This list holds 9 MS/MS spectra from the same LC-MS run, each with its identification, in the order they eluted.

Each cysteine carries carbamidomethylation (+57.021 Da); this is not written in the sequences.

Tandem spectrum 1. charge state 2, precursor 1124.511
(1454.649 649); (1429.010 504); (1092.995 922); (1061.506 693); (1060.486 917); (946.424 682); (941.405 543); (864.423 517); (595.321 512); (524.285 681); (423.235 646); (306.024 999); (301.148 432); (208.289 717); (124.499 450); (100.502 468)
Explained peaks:
- 1060.486: y(10)
- 524.285: b(5)
- 423.235: b(4)
- 864.423: b(9)-CH4SO
- 595.321: b(6)
Call: TAIHTAAM[Oxidation]DM[Oxidation]LGGPGIESQCR
Probability correct: 0.90

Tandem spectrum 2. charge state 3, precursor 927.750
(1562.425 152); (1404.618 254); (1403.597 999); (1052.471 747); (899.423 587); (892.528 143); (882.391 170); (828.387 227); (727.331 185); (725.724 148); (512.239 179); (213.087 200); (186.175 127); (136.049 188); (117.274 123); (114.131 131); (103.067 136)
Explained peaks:
- 1403.597: y(12)
- 1052.471: b(10)
- 899.423: y(8)
- 828.387: y(7)
- 213.087: internal DP
- 727.331: y(6)
- 512.239: y(4)
- 882.391: y(8)-NH3
Call: AVAQLHGMEDPTQPDYEATSQSYSR
Probability correct: 0.90

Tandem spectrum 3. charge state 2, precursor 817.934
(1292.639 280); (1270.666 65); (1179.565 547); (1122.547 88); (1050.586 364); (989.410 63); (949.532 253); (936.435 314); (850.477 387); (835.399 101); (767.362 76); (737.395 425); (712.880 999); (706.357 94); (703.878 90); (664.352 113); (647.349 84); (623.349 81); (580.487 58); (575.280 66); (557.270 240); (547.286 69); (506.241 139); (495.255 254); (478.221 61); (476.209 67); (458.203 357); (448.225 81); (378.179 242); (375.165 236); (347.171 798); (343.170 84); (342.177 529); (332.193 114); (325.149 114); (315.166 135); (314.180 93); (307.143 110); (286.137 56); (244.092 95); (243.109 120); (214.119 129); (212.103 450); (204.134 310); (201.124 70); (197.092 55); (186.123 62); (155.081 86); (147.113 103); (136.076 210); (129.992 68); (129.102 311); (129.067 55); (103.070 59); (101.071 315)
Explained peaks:
- 712.880: y(13)^2
- 347.171: b(4)-H2O
- 212.103: internal PGG
- 737.395: y(6)
- 850.477: y(7)
- 1050.586: y(9)
- 101.071: Q immonium
- 129.102: y(1)-H2O
- 204.134: y(2)
- 495.255: y(4)
- 949.532: y(8)
- 375.165: internal PGGY
- 136.076: Y immonium
- 315.166: y(3)-NH3
- 332.193: y(3)
- 664.352: y(12)^2
- 147.113: y(1)
- 314.180: y(3)-H2O
- 703.878: y(13)-H2O^2
- 155.081: internal PG
- 623.349: y(5)
- 767.362: b(8)-H2O
- 201.124: internal TV
- 575.280: internal PGGYTV
- 1270.666: y(11)
- 186.123: y(2)-H2O
- 478.221: y(4)-NH3
Call: [Gln->pyro-Glu]-QVPGGYTVINKYQGK
Probability correct: 0.99
Looks chimeric with: VNQIGSVTESIQACK, 2+, precursor 817.42. Ions: b(2) 214.119, y(2) 307.143, b(3) 342.177, y(3) 378.179, y(4) 506.241, y(6) 706.357, y(7) 835.399, y(10) 1122.547, y(11) 1179.565

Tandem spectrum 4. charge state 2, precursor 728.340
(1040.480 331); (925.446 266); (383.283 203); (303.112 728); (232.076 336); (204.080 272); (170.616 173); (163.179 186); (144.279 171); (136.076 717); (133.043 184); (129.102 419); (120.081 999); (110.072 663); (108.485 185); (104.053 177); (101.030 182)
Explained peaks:
- 303.112: b(3)
- 136.076: Y immonium
- 232.076: b(2)
- 1040.480: y(9)
- 204.080: a(2)
- 925.446: y(8)
- 133.043: a(1)
Call: CAALDGAIYCVSR
Probability correct: 0.90

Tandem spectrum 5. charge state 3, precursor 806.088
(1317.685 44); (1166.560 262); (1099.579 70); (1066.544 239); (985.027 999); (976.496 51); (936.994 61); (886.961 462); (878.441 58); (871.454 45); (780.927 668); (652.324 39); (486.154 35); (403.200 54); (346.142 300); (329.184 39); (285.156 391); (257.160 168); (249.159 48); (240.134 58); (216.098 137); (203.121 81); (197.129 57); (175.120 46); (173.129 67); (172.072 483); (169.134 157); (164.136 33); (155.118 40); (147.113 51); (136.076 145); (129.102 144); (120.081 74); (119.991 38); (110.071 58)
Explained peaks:
- 985.027: y(17)^2
- 780.927: y(13)^2
- 172.072: b(2)
- 886.961: y(15)^2
- 285.156: b(3)
- 1066.544: y(18)^2
- 257.160: a(3)
- 169.134: internal PV-CO
- 136.076: Y immonium
- 120.081: F immonium
- 878.441: y(15)-NH3^2
- 110.071: H immonium
- 197.129: internal PV
- 976.496: y(17)-NH3^2
- 175.120: y(1)
- 871.454: b(16)-H2O^2
- 1317.685: y(11)
Call: GNIYPVPDSRFPFLGVHFTPR
Probability correct: 0.90

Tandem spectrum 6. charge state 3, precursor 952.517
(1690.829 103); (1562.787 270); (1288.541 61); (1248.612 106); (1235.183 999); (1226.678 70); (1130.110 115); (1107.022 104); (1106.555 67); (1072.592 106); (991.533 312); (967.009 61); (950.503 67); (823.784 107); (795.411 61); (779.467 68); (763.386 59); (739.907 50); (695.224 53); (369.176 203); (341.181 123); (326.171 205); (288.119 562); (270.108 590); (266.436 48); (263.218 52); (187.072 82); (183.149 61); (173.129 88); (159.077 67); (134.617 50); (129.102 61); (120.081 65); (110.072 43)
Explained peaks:
- 1235.183: y(22)^2
- 270.108: b(3)-H2O
- 288.119: b(3)
- 991.533: y(9)
- 1562.787: y(14)
- 326.171: internal PLD
- 369.176: b(4)-H2O
- 1130.110: y(20)^2
- 1072.592: y(19)^2
- 187.072: b(2)
- 1226.678: y(22)-NH3^2
- 159.077: a(2)
- 120.081: F immonium
- 795.411: y(7)
Call: GETVPLDVLQIKGEKEQPVFAMTGLR
Probability correct: 0.90

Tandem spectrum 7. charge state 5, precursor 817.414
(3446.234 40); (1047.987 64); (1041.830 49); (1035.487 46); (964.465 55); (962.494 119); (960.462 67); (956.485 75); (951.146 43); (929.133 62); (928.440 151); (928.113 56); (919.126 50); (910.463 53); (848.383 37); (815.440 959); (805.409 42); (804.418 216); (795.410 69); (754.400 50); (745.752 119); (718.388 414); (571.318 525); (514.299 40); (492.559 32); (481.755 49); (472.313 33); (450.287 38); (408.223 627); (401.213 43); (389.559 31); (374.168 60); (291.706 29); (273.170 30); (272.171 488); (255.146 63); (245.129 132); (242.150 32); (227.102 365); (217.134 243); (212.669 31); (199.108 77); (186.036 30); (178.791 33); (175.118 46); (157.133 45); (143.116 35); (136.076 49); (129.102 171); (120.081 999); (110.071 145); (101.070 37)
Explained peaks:
- 120.081: F immonium
- 815.440: y(7)
- 408.223: y(7)^2
- 571.318: y(5)
- 272.171: y(2)
- 718.388: y(6)
- 227.102: internal PE
- 217.134: b(4)-NH3^2
- 804.418: b(14)^2
- 928.440: b(24)^3 iso1
- 110.071: H immonium
- 245.129: internal FP
- 962.494: y(8)
- 199.108: internal TP
- 795.410: b(14)-H2O^2
- 255.146: y(2)-NH3
- 374.168: internal PEF
- 928.113: b(24)^3
- 910.463: b(16)^2
- 136.076: Y immonium
- 481.755: y(8)^2
- 175.118: y(1)
- 401.213: y(3)
- 514.299: y(4)
- 450.287: b(4)
- 101.070: Q immonium
Call: LKAHLM[Oxidation]SQPLAYHTPDCNKQGFIDLPEFPFGLEPR
Probability correct: 0.90

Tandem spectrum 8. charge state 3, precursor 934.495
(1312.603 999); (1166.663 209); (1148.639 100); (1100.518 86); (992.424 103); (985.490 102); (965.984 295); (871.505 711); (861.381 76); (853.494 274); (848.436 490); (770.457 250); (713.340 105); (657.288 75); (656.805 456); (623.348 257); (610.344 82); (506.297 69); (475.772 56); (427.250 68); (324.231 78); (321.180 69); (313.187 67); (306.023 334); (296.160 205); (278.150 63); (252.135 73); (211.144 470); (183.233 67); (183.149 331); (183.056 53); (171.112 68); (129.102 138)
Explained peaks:
- 1312.603: y(11)
- 871.505: b(8)
- 848.436: y(7)
- 211.144: internal PI
- 656.805: y(11)^2
- 183.149: internal PI-CO
- 965.984: y(17)^2
- 853.494: b(8)-H2O
- 623.348: b(12)-H2O^2
- 770.457: b(7)
- 1166.663: b(11)
- 296.160: internal TPP
- 129.102: y(1)-H2O
- 713.340: y(12)^2
- 985.490: y(8)
- 1148.639: b(11)-H2O
- 1100.518: y(9)
- 324.231: internal PII
- 321.180: y(3)
- 506.297: internal PPTPI
- 427.250: b(8)-H2O^2
- 278.150: internal TPP-H2O
- 475.772: b(9)-H2O^2
Call: KAGWTIITPPTPIIPDDHPLWMSSK
Probability correct: 0.90

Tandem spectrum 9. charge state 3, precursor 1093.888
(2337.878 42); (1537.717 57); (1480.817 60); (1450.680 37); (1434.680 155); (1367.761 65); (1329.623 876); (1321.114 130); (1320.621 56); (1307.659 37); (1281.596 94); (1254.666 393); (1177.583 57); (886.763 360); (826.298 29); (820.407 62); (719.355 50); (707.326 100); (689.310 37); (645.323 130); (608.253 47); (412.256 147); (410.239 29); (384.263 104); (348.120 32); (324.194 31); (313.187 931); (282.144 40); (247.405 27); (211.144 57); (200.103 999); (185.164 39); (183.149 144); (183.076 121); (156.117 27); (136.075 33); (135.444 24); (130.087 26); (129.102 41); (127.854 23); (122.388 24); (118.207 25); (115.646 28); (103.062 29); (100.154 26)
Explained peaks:
- 200.103: b(2)
- 313.187: b(3)
- 1329.623: y(25)^2
- 1434.680: y(27)^2
- 412.256: b(4)
- 183.149: internal PL-CO
- 645.323: internal PPSTYV
- 1321.114: y(25)-NH3^2
- 183.076: b(2)-NH3
- 1177.583: y(11)
- 1537.717: y(15)
- 211.144: internal PL
- 1320.621: y(25)-H2O^2
- 719.355: y(7)
- 129.102: y(1)-H2O
- 282.144: internal PPS
- 1450.680: y(14)
- 136.075: Y immonium
- 130.087: y(1)-NH3
Call: AQLVPLPPSTYVEFTVSGTDCVAKEATEAAK
Probability correct: 0.90

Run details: Sample origin: Homo sapiens. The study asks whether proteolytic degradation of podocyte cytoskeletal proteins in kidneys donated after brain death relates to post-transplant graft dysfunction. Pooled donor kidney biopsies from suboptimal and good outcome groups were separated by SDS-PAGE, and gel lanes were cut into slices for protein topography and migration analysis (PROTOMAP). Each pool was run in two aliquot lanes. The sample: run type: fraction series; material: kidney cortex biopsy, pooled; fraction: gel slice 14. Proteins were subjected to digestion with trypsin. The data come from Q Exactive HF.